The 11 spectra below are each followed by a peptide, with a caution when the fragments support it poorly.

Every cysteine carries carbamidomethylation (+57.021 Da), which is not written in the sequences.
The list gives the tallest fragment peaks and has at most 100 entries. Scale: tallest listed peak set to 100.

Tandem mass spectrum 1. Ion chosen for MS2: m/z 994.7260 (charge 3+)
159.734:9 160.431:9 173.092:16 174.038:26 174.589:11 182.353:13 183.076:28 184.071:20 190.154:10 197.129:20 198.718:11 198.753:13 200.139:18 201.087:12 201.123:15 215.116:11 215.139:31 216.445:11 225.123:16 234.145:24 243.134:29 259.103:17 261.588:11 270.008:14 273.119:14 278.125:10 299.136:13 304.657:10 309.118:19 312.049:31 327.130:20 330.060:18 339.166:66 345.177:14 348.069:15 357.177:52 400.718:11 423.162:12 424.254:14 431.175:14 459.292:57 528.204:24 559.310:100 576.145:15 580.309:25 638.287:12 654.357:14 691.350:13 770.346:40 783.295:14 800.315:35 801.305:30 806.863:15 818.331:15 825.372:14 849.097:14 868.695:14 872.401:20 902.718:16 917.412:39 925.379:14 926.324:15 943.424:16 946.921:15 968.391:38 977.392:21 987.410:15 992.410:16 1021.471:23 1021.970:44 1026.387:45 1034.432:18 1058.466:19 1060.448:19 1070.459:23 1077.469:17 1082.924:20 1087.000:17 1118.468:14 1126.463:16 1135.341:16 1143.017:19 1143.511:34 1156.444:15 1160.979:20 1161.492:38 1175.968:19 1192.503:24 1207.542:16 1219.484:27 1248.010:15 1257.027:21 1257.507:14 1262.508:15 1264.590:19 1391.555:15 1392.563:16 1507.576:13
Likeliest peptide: no reliable match

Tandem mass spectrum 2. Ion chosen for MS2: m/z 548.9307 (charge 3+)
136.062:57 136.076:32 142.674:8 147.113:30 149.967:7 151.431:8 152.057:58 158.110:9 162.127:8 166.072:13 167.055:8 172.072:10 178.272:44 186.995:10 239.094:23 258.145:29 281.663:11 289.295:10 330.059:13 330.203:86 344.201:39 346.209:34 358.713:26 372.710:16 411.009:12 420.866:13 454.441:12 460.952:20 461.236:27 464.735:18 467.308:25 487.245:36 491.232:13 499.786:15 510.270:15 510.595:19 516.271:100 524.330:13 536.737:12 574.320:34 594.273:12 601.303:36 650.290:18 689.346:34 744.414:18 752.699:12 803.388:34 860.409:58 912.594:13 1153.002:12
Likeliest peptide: RKIS(ph)GYGNDLDAQK
Certainty: high
Formula: C66H110N21O26P
Precursor mass error: +2.1 ppm
Matched intensity: 51%
Order not shown by the fragments: R1-Y6, A12-Q13
Peaks accounted for:
136.076  Imm-Y
147.113  y1+
172.072  internal-GN
258.145  y2-NH3+
344.201  b6-H3PO4++
346.209  y3+
372.710  b7-H3PO4++
461.236  y4+
467.308  b4-H3PO4+
487.245  b9-H3PO4++
516.271  precursor-H3PO4+++
524.330  b5-H3PO4+
574.320  y5+
601.303  b11-H3PO4++
650.290  b11++
689.346  y6+
744.414  b7-H3PO4+
803.388  y7+
860.409  y8+

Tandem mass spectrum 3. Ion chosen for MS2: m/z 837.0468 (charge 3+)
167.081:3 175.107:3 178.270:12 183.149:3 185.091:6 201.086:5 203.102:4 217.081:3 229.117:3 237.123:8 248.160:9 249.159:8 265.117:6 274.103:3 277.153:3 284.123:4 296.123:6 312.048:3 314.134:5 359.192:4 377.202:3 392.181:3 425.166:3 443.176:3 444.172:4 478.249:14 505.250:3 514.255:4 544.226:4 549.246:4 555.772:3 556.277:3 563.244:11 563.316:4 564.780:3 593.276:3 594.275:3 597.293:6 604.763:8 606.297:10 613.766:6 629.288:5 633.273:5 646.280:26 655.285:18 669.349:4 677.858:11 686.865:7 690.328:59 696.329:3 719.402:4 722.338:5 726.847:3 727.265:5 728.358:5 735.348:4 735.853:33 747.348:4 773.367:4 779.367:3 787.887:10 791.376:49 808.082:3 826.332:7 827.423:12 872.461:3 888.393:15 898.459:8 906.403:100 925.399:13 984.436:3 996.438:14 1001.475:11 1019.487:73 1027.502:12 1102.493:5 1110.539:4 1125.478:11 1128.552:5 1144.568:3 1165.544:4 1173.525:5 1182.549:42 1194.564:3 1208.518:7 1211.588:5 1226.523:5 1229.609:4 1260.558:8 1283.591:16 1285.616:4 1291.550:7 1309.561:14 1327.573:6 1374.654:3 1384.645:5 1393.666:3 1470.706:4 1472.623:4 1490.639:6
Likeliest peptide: SGES(ph)TGKVVAETTYIDTPDTETK
Certainty: medium
Close rivals: SGEST(ph)GKVVAETTYIDTPDTETK - very low
Peaks accounted for for the leading candidate:
175.107  internal-TT-CO
185.091  internal-TT-H2O
201.086  internal-AE
203.102  internal-TT
217.081  internal-DT
229.117  internal-ID
237.123  internal-TY-CO
248.160  y2+
249.159  internal-YI-CO
265.117  internal-TY
274.103  b3+
277.153  internal-YI
296.123  internal-DTP-H2O
314.134  internal-DTP
359.192  y3-H2O+
377.202  y3+
392.181  internal-YID
443.176  internal-PDTE
444.172  b5-H3PO4+
478.249  y4+
514.255  b11-H3PO4++
544.226  internal-PDTET
563.244  b11++
564.780  b12-H3PO4++
593.276  y5+
604.763  b12-H2O++
613.766  b12++
629.288  b7-H3PO4+
655.285  b13-H2O++
690.328  y6+
727.265  b7+
728.358  b8-H3PO4+
773.367  y7-H2O+
791.376  y7+
826.332  b8+
827.423  b9-H3PO4+
888.393  y8-H2O+
898.459  b10-H3PO4+
906.403  y8+
925.399  b9+
996.438  b10+
1001.475  y9-H2O+
1019.487  y9+
1027.502  b11-H3PO4+
1125.478  b11+
1128.552  b12-H3PO4+
1182.549  y10+
1208.518  b12-H2O+
1226.523  b12+
1283.591  y11+
1309.561  b13-H2O+
1327.573  b13+
1384.645  y12+
1472.623  b14-H2O+
1490.639  b14+

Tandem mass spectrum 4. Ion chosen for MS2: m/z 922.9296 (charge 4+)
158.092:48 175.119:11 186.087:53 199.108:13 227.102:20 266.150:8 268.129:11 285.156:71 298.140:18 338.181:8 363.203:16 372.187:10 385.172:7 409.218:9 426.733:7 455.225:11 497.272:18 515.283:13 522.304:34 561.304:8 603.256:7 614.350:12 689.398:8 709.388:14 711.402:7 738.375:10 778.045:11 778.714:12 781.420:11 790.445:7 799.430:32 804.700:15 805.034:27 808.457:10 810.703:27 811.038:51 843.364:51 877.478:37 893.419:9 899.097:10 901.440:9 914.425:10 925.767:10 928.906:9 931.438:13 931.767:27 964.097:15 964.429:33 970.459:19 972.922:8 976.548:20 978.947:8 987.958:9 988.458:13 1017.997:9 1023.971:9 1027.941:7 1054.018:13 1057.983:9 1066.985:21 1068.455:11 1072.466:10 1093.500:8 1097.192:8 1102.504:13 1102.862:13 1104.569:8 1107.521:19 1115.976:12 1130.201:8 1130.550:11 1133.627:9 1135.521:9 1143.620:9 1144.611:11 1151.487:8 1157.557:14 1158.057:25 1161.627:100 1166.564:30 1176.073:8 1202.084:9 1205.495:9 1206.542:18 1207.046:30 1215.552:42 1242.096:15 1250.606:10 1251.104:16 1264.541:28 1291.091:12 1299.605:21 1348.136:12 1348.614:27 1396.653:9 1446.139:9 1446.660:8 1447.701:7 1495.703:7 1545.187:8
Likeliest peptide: NAVSTKPTPPPAPEASAESGLSS(ph)KVHS(ph)YTDLAYR
Certainty: low
Close rivals: NAVSTKPTPPPAPEASAESGLS(ph)SKVHS(ph)YTDLAYR - low; NAVSTKPTPPPAPEASAES(ph)GLSSKVHS(ph)YTDLAYR - very low
Peaks accounted for for the leading candidate:
158.092  a2+
175.119  y1+
186.087  b2+
199.108  internal-PT
227.102  internal-PE
266.150  internal-PPA
268.129  b3-NH3+
285.156  b3+
298.140  internal-APE
338.181  y2+
363.203  internal-PPPA
372.187  b4+
385.172  internal-PEAS
409.218  y3+
455.225  b5-H2O+
497.272  b10++
522.304  y4+
561.304  internal-PTPPPA
603.256  y9++
738.375  y6+
781.420  b8-H2O+
799.430  b8+
843.364  y22+++
901.440  y7+
928.906  y15++
964.097  y26+++
964.429  y26+++ isotope
970.459  y8-H3PO4+
987.958  y17-H3PO4++
988.458  y17-H3PO4++ isotope
1027.941  y17-H2O++
1066.985  y19-H3PO4++
1072.466  y18++
1102.504  y20-H3PO4++
1107.521  y9-H3PO4+
1115.976  y19++
1133.627  a12+
1135.521  y31+++
1143.620  b12-H2O+
1144.611  b12-NH3+
1151.487  y20++
1161.627  b12+
1205.495  y9+
1215.552  y22-H3PO4++
1264.541  y22++
1299.605  y24-H3PO4++
1348.136  y25-H3PO4++
1396.653  y26-H3PO4++
1495.703  y28-H3PO4++

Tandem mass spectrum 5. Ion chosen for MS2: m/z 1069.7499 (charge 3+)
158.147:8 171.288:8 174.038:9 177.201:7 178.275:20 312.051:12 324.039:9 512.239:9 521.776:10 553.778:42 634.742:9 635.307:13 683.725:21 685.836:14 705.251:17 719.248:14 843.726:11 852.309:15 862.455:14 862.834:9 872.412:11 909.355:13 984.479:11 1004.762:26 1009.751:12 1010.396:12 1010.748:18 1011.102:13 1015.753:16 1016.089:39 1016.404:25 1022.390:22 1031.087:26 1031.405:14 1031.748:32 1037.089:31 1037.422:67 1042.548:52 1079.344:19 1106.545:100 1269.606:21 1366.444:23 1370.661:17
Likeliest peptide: no reliable match

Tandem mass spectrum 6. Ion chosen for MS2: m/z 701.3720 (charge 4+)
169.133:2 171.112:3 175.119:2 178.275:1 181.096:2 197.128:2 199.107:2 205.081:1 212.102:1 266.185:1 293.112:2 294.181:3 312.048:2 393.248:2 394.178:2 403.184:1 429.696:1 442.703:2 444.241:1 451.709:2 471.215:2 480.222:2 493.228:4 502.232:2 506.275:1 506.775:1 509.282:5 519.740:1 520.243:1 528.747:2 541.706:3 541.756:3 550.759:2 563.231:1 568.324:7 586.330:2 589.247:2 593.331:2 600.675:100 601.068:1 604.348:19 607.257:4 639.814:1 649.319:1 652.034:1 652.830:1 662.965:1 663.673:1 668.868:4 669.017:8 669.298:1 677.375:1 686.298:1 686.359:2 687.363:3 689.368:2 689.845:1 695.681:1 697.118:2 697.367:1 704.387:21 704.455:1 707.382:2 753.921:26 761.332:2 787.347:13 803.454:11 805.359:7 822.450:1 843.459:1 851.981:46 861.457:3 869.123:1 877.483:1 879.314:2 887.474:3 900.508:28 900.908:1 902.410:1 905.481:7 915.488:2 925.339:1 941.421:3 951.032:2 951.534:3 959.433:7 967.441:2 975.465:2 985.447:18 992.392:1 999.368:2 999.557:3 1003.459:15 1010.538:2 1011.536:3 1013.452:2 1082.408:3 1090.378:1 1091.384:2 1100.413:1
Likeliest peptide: T(ph)PARTPTPTPPVVAEPAISPRPVSQR
Certainty: medium
Close rivals: TPART(ph)PTPTPPVVAEPAISPRPVSQR - very low
Peaks accounted for for the leading candidate:
169.133  internal-PV-CO
171.112  internal-VA
175.119  y1+
181.096  b2-H3PO4+
197.128  internal-PV
199.107  internal-TP
294.181  internal-PPV
393.248  internal-PPVV
394.178  b7-H2O++
403.184  b7++
442.703  b8-H2O++
451.709  b8++
493.228  b9-H2O++
502.232  b9++
509.282  b5-H3PO4+
541.756  b10-H2O++
550.759  b10++
568.324  y16+++
586.330  y5+
589.247  b5-H2O+
593.331  internal-PPVVAE
600.675  y17+++
604.348  y11++
607.257  b5+
639.814  b12-H2O++
668.868  y12++
686.298  b6-H2O+
689.845  b13-NH3++
697.118  precursor-NH3++++
697.367  precursor-NH3++++ isotope
704.387  y13++
707.382  b7-H3PO4+
753.921  y14++
787.347  b7-H2O+
803.454  y15++
805.359  b7+
822.450  y7-NH3+
851.981  y16++
900.508  y17++
902.410  b8+
905.481  b9-H3PO4+
951.032  y18++
951.534  y18++ isotope
975.465  a9+
985.447  b9-H2O+
999.557  y19++
1003.459  b9+

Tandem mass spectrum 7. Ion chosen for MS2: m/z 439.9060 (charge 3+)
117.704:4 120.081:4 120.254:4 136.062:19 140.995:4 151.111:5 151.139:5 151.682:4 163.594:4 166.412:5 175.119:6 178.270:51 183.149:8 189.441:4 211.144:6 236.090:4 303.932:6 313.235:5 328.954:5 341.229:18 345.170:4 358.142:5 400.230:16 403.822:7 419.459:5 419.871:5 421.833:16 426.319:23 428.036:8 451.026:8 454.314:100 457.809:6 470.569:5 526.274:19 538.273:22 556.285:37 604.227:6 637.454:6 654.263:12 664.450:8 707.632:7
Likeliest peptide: RLAIPISS(ph)PQR
Certainty: medium
Close rivals: RLAIPIS(ph)SPQR - very low
Peaks accounted for for the leading candidate:
175.119  y1+
183.149  internal-IP-CO
211.144  internal-IP
313.235  a3+
341.229  b3+
400.230  y3+
426.319  a4+
454.314  b4+
556.285  y5-H3PO4+
654.263  y5+
664.450  b6+

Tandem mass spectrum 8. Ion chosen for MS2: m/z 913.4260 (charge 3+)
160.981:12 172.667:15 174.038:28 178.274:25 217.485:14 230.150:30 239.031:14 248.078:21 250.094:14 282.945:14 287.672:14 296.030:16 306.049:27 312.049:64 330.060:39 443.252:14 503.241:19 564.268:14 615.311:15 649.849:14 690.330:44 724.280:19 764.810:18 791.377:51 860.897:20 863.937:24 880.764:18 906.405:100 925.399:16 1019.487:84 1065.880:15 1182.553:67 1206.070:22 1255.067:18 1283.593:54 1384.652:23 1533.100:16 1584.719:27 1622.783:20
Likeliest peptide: unidentified

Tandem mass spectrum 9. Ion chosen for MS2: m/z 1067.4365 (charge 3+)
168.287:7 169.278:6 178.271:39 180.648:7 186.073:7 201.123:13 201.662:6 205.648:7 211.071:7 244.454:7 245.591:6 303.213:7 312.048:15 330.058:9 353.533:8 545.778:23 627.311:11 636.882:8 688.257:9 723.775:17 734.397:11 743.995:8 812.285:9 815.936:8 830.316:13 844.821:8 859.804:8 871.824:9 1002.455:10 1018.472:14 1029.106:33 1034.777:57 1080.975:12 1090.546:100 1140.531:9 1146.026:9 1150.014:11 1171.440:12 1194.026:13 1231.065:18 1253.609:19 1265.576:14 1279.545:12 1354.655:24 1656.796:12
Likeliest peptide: unassigned

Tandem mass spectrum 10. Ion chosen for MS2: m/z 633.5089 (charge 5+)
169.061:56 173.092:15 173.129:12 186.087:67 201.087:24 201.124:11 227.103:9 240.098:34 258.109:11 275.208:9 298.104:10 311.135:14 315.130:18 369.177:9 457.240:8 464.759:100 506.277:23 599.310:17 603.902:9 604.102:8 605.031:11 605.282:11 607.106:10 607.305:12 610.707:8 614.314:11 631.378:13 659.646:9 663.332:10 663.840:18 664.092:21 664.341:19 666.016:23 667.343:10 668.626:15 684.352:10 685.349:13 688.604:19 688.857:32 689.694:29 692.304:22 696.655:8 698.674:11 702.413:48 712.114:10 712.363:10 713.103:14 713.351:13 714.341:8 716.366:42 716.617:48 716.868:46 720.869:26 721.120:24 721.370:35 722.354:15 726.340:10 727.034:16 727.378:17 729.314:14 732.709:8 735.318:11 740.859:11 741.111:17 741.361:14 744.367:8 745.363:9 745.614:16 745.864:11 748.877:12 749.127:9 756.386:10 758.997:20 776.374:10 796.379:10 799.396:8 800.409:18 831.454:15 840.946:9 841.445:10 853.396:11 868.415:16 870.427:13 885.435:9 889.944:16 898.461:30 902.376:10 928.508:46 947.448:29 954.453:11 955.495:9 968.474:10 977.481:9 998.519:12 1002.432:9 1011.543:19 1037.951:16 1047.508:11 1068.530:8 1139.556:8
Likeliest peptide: GQEVKEQAEASIDNLKNEAT(ph)PEAEQVKK
Certainty: high
Formula: C129H216N37O53P
Precursor mass error: -0.0 ppm
Matched intensity: 37%
Order not shown by the fragments: G1-Q2, V4-Q7, S11-I12, N14-L15, K16-T20, E24-V26
Peaks accounted for:
169.061  b2-NH3+
186.087  b2+
275.208  y2+
298.104  b3-NH3+
315.130  b3+
457.240  internal-KEQA
464.759  y8++
506.277  y9-H3PO4++
631.378  y5+
663.332  y12-H3PO4++
698.674  y18+++
702.413  y6+
722.354  y19+++
727.378  y13-H3PO4++
776.374  y13++
799.396  b7+
831.454  y7+
840.946  y15-H3PO4++
841.445  y15-H3PO4++ isotope
853.396  b8-NH3+
870.427  b8+
889.944  y15++
898.461  y16-H3PO4++
928.508  y8+
947.448  y16++
998.519  y18-H3PO4++
1011.543  y9-H3PO4+
1047.508  y18++

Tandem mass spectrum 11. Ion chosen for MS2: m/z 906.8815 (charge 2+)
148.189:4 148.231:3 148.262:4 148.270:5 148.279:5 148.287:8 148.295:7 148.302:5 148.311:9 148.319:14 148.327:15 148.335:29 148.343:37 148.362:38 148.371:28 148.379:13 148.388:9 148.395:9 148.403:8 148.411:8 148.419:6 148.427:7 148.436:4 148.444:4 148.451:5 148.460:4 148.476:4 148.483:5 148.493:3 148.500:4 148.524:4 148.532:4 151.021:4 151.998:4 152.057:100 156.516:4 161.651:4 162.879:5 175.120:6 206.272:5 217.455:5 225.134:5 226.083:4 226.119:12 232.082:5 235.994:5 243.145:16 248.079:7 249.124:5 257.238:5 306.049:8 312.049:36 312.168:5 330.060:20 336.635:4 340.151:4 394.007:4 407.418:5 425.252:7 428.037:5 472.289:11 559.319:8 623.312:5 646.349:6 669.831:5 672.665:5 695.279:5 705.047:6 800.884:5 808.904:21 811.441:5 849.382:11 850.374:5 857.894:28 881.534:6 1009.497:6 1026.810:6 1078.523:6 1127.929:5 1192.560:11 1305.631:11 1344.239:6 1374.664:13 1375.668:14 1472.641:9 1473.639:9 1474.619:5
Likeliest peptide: NKS(ph)INS(ph)ESFSSPSLR
Certainty: fairly high
Formula: C69H115N21O32P2
Precursor mass error: -0.4 ppm
Matched intensity: 19%
Order not shown by the fragments: N1-K2, S3-S6, E7-F9, P12-L14
Peaks accounted for:
175.120  y1+
225.134  b2-H2O+
226.119  b2-NH3+
243.145  b2+
312.168  b3-H3PO4+
425.252  b4-H3PO4+
472.289  y4+
559.319  y5+
646.349  y6+
857.894  precursor-H3PO4++
1009.497  y9+
1078.523  y10-H3PO4+
1192.560  y11-H3PO4+
1305.631  y12-H3PO4+
1472.641  y13-H3PO4+
1473.639  y13-H3PO4+ isotope
1474.619  y13-H3PO4+ 2nd isotope

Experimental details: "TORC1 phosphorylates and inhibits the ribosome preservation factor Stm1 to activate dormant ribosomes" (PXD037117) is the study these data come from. Species in the dataset: Saccharomyces cerevisiae and Homo sapiens. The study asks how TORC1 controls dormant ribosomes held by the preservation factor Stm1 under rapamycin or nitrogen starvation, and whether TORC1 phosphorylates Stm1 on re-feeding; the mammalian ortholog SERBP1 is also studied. These spectra were measured on Orbitrap Fusion Lumos.